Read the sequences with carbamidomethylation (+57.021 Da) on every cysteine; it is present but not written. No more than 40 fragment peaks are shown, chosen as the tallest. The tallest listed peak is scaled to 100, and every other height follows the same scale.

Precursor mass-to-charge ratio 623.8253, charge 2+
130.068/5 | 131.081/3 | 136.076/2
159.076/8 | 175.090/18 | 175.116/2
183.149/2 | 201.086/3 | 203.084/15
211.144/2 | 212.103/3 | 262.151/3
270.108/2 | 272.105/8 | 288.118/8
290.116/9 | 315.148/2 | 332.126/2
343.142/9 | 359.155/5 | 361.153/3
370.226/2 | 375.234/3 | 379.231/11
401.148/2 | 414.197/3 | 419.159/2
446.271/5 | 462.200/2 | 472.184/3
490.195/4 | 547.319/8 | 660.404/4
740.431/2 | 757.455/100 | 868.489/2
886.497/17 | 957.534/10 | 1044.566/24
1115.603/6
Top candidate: MASAEPLTALSR
Confidence: confident, 99%
Competing matches: -
Precursor neutral mass: 1245.636 Da
Labelled peaks: internal-AS-28 = 131.081, internal-AS = 159.076, a_2 = 175.090, y_1 = 175.116, internal-PL-28 = 183.149, internal-AE = 201.086, b_2 = 203.084, internal-PL = 211.144, y_2 = 262.151, internal-SAE-18 = 270.108, b_3-18 = 272.105, internal-SAE = 288.118, b_3 = 290.116, b_4-18 = 343.142, internal-ASAE = 359.155, b_4 = 361.153, y_7-18^2 = 370.226, y_3 = 375.234, y_7^2 = 379.231, y_4 = 446.271, a_5 = 462.200, b_5-18 = 472.184, b_5 = 490.195, y_5 = 547.319, y_6 = 660.404, y_7-17 = 740.431, y_7 = 757.455, y_8-18 = 868.489, y_8 = 886.497, y_9 = 957.534, y_10 = 1044.566, y_11 = 1115.603

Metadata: The sample: run type: standard. Fragmentation | HCD. Origin: chemical peptide synthesis.